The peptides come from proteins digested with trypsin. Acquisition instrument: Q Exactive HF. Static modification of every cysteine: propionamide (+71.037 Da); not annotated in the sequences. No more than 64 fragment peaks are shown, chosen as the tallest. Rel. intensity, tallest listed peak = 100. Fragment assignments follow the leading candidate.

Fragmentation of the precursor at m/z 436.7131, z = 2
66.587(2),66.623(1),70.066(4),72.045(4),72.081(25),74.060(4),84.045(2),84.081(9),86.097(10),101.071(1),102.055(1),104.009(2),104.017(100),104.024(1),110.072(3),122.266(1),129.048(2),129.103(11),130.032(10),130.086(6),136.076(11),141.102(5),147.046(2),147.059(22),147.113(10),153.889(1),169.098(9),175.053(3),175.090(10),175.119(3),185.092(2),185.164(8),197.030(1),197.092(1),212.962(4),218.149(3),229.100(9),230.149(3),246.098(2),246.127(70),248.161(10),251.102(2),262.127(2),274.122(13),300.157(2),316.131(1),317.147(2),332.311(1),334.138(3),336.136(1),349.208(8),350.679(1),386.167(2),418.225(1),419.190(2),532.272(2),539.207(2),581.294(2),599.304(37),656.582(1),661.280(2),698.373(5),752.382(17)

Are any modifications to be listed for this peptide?
Nope.

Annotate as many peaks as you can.
72.081 imm V, 74.060 imm T, 84.081 imm K-NH3, 129.103 y1-H2O, 130.086 y1-NH3, 136.076 imm Y, 147.059 a1, 147.113 y1, 230.149 y2-H2O, 246.127 a2, 248.161 y2, 251.102 int YS, 274.122 b2, 300.157 y5++, 349.208 y3, 581.294 y5-H2O, 599.304 y5, 698.373 y6

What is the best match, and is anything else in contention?
CVYSTTK - firm